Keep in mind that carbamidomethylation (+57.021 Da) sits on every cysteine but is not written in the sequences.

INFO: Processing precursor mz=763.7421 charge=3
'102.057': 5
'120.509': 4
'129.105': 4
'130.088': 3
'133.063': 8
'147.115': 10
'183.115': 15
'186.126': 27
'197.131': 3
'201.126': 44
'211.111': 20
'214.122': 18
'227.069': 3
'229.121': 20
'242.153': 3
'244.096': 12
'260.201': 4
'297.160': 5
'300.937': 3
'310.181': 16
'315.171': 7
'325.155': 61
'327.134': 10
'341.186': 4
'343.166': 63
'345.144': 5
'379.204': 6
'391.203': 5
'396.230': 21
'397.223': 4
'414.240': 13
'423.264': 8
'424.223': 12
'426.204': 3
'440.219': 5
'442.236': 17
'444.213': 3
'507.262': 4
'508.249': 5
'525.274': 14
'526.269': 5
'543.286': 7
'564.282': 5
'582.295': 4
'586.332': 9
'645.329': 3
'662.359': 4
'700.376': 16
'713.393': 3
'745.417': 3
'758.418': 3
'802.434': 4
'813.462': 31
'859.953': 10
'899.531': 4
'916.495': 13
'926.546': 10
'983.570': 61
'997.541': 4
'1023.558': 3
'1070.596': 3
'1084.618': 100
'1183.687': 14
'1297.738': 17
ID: DQTIIDGLGEHIYANFLELK (fairly confident)
Modified residues: none
Elemental formula: C104H161N25O33
Bonds covered: 8 of 19
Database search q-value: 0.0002
Precursor neutral mass: 2288.204 Da
Peaks accounted for:
102.057,imm E
129.105,y1-H2O
130.088,y1-NH3
147.115,y1
227.069,b2-NH3
244.096,b2
260.201,y2
327.134,b3-H2O
345.144,b3
440.219,b4-H2O
802.434,y14 2+
859.953,y15 2+
916.495,y16 2+
997.541,y8
1023.558,y18 2+
Further peaks fit a co-eluting peptide: EVNVTGILNYLYK, charge 2, m/z 763.43; its peaks: b2 229.121, y2 310.181, b3 343.166, y3 423.264, b4 442.236, b5 543.286, y4 586.332, y5 700.376, b7 713.393, y6 813.462, y7 926.546, y8 983.570, y9 1084.618, y10 1183.687, y11 1297.738

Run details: Protein cleavage by trypsin. Peptides were fragmented with HCD and the spectra were recorded on Q Exactive HF-X.